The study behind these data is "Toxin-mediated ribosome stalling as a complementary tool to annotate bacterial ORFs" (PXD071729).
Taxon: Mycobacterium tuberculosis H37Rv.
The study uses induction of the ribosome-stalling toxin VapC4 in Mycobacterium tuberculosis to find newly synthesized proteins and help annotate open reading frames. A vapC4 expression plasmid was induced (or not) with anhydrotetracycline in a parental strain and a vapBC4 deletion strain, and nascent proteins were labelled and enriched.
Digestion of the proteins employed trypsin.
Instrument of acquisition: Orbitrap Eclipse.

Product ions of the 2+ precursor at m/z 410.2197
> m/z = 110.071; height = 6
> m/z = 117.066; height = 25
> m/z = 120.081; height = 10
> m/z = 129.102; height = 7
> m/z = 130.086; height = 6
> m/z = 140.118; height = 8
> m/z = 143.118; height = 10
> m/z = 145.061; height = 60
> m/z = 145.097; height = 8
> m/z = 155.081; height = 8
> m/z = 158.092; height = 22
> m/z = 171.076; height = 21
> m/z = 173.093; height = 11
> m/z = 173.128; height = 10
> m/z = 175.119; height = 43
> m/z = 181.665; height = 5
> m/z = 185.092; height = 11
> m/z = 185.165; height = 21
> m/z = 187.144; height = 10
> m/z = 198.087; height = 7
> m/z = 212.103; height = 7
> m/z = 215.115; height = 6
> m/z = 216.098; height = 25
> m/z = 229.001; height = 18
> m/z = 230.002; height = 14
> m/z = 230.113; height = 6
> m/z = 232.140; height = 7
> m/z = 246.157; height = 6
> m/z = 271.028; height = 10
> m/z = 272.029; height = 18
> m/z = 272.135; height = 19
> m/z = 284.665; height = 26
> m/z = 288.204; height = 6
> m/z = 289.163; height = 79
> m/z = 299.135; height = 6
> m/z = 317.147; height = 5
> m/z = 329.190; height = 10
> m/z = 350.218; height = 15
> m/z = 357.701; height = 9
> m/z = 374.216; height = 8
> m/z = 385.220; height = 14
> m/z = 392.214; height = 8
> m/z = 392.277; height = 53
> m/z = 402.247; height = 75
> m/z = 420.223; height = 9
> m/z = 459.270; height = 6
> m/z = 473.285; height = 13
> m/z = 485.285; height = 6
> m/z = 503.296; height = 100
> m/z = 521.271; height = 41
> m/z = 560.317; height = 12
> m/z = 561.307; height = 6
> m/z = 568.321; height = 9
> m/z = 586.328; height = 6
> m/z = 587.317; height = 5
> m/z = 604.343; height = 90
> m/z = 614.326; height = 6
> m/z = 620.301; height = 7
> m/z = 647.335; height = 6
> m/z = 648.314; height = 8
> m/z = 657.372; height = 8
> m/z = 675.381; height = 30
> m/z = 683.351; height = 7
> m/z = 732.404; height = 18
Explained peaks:
y1	175.119
y2	232.140
y3	289.163
y4	402.247
y5	503.296
y6	604.343
y7	675.381
y8	732.404
b2	145.061
b3	216.098
b4	317.147
y1-NH3	158.092
y2-NH3	215.115
y3-NH3	272.135
y4-NH3	385.220
y5-H2O	485.285
y6-H2O	586.328
y6-NH3	587.317
y7-H2O	657.372
y7-H2O++	329.190
y8-H2O++	357.701
b3-H2O	198.087
b4-H2O	299.135
a2	117.066
int(AT-CO)	145.097
int(AT-H2O)	155.081
int(AT)	173.093
int(GAT-H2O)	212.103
int(GAT)	230.113
Peptide: SGATTLGGR
Conf.: 99%
Formula: C32H58N12O13; Calculated mass: 818.4246 Da; Precursor mass error: +0.3 ppm; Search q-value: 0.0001; Stretches of unproven order: none